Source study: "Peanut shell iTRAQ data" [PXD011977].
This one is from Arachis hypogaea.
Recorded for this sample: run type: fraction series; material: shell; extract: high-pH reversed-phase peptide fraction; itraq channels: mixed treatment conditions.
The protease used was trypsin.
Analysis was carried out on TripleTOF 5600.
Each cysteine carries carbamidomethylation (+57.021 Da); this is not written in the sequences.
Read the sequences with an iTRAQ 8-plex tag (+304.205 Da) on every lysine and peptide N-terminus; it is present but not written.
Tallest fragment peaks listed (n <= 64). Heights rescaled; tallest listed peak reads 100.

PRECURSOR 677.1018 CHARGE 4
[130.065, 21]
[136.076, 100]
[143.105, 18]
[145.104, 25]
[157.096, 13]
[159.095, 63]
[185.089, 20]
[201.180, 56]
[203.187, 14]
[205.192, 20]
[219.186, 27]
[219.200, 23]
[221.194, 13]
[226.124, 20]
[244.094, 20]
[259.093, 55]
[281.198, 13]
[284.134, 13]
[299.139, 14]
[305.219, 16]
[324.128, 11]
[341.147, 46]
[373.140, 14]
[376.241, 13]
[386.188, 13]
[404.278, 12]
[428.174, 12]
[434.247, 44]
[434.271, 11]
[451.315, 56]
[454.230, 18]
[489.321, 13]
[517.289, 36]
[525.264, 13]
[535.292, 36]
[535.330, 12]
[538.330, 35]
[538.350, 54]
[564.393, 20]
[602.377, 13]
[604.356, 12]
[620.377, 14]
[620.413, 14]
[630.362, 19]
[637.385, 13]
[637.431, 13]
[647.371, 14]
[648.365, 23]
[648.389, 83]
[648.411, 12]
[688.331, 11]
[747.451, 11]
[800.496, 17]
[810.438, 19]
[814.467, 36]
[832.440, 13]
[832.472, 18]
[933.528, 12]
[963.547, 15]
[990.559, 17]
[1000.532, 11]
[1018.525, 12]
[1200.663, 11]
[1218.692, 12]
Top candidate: ETLPSWLSPQDLAYYVSK, probability 99%
Explained intensity: 55%
Bond coverage: 11 of 17
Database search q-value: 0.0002
Precursor neutral mass: 2704.378 Da
Order not fixed by the main ion series: P4-S5, L7-S8, P9-A13
Assignments:
- 136.076: immonium Y
- 157.096: int(PS-CO)
- 159.095: immonium W
- 185.089: int(PS)
- 244.094: int(QD)
- 341.147: int(PQD)
- 428.174: int(SPQD)
- 434.247: b1
- 451.315: y1
- 454.230: int(PQDL)
- 517.289: b2-H2O
- 525.264: int(PQDLA)
- 535.292: b2
- 538.350: y2
- 620.377: a3
- 630.362: b3-H2O
- 637.431: y3
- 648.389: b3
- 688.331: int(PQDLAY)
- 800.496: y4
- 814.467: b5-H2O
- 832.472: b5
- 963.547: y5
- 990.559: a6
- 1000.532: b6-H2O
- 1018.525: b6
- 1200.663: b8-H2O
- 1218.692: b8